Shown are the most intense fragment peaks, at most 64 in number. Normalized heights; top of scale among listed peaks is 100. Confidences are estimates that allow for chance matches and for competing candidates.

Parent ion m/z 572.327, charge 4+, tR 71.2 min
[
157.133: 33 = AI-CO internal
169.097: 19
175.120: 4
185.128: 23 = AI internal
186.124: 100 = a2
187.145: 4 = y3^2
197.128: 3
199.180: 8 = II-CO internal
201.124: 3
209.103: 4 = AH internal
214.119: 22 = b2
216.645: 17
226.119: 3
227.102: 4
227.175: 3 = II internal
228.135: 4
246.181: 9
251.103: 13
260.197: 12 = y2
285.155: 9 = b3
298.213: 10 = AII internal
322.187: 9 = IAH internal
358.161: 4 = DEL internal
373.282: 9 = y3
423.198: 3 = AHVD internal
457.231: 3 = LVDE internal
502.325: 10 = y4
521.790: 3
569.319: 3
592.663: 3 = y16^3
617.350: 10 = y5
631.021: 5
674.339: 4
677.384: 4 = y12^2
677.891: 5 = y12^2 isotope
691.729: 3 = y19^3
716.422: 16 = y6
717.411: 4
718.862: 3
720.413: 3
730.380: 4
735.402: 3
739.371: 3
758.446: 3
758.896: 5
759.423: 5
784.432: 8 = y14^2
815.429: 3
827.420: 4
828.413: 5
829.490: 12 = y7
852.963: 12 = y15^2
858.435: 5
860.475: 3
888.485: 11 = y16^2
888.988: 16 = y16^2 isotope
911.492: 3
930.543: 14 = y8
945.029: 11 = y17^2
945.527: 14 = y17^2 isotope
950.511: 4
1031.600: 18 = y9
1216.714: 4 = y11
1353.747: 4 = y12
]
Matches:
1. NVAIIAHVDHGKTTLVDELLK (confidence 0.99)
Molecular formula: C102H172N28O31; Share of listed intensity explained: 74%; Bonds covered: 16 of 20; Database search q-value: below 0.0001; Order not shown by the fragments: N1-V2, V8-D9, G11-K12, L20-K21

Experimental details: Species of origin: Streptococcus mutans serotype C. Cleaved with trypsin. Spectra from Q Exactive HF.